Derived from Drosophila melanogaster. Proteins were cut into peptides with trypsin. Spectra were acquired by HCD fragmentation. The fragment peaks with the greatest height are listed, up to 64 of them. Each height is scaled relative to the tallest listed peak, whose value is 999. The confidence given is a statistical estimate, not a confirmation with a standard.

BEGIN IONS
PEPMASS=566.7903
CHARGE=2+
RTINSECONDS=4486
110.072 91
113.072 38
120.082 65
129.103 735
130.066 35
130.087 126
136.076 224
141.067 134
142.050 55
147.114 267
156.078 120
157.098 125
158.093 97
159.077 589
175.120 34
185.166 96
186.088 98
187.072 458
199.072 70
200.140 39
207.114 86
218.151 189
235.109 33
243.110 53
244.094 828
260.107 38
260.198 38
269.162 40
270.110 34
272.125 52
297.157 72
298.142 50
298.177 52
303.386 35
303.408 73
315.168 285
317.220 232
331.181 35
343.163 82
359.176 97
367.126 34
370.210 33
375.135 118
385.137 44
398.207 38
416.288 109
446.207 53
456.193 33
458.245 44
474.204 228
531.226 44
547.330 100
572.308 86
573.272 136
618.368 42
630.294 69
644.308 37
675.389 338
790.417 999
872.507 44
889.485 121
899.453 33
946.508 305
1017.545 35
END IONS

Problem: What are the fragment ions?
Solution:
147.114	y1
218.151	y2
317.220	y3
416.288	y4
547.330	y5
618.368	y6
675.389	y7
790.417	y8
889.485	y9
946.508	y10
1017.545	y11
187.072	b2
244.094	b3
343.163	b4
129.103	y1-18
130.087	y1-17
200.140	y2-18
159.077	a2
315.168	a4
157.098	int GV
260.107	int GAM
272.125	int GVD
359.176	int GAMV
375.135	int DGAM

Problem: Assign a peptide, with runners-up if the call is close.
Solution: N[+0.9840]AGVDGAMVVAK
Reliability: very strong, 99%

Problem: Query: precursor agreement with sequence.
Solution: m/z calculated: 566.7870. Resulting error: +5.9 ppm.

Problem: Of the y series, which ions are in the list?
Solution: y1, y2, y3, y4, y5, y6, y7, y8, y9, y10 and y11.

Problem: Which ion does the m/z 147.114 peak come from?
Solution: The peak at m/z 147.114 is the ion y1, which here means the last residue (K), charge 1+.